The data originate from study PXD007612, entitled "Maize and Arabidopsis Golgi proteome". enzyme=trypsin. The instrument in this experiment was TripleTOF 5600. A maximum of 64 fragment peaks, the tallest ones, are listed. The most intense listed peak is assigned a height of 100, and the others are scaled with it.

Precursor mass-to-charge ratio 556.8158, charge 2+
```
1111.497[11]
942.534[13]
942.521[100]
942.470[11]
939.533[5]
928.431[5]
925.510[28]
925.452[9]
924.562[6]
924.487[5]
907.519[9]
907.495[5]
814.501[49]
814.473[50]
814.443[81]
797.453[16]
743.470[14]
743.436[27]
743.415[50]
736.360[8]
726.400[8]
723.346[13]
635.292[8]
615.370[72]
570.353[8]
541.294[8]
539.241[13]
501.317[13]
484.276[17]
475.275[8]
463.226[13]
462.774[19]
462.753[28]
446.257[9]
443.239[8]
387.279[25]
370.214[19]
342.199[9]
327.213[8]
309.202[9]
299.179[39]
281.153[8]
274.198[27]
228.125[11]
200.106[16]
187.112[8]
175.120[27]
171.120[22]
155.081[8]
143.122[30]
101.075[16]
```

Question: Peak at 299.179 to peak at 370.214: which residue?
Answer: The two peaks differ by 71.035; this matches alanine (A), residue mass 71.037.

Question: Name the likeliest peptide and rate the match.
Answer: AVQAQNNLVR
Posterior probability: 99%

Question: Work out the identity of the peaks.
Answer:
mz,ion
101.075,Imm-Q
143.122,a2
171.120,b2
175.120,y1
200.106,int QA
274.198,y2
281.153,b3-H2O
299.179,b3
327.213,int NLV
370.214,b4
387.279,y3
484.276,y4-NH3
501.317,y4
615.370,y5
726.400,y6-NH3
743.415,y6
797.453,y7-NH3
814.443,y7
925.510,y8-NH3
942.521,y8

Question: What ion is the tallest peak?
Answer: m/z 942.521, ion y8, the last 8 residues (QAQNNLVR), charge 1+.

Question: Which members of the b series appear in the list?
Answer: b2, b3 and b4.

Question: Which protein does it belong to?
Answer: Serine/threonine-protein kinase ATG1c (ATG1C_0, A0A3L6DG12, Zea mays), residues 1013 to 1022; number of other genes with the same peptide: 3.

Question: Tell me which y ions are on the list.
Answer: y1, y2, y3, y4, y5, y6, y7 and y8.